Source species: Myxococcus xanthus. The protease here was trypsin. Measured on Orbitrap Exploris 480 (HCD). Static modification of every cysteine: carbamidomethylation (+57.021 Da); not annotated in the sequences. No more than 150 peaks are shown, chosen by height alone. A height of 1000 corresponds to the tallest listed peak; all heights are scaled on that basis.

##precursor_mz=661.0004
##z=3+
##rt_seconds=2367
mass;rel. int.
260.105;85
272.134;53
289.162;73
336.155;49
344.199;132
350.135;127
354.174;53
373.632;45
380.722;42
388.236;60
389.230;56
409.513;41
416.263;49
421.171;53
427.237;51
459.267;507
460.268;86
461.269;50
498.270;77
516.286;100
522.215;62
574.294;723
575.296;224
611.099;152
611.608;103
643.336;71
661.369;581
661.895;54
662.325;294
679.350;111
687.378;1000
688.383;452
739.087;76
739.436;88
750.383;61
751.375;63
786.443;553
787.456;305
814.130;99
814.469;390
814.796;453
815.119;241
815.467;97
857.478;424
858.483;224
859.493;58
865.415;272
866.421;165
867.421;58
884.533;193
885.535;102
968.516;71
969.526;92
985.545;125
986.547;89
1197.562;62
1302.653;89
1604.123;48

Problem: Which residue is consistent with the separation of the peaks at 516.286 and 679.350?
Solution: The interval measures 163.064 and matches tyrosine (Y), residue mass 163.063.

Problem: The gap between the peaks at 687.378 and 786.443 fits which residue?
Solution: Observed difference: 99.065. Matching residue: valine (V). Residue mass: 99.068.

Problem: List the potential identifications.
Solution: MLVTAYADMQAVIDAVNR - 0.99

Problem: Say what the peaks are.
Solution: 260.11 MQ internal, 272.13 y2-NH3, 289.16 y2, 336.16 TAY internal, 344.20 b3, 350.14 YAD internal, 388.24 y3, 421.17 AYAD internal, 427.24 b4-H2O, 459.27 y4, 460.27 y4 isotope, 461.27 y4 2nd isotope, 498.27 b5-H2O, 516.29 b5, 574.29 y5, 575.30 y5 isotope, 679.35 b6, 687.38 y6, 688.38 y6 isotope, 750.38 b7, 786.44 y7, 857.48 y8, 858.48 y8 isotope, 859.49 y8 2nd isotope, 865.42 b8, 866.42 b8 isotope, 867.42 b8 2nd isotope, 968.52 y9-NH3, 985.55 y9, 986.55 y9 isotope, 1302.65 y12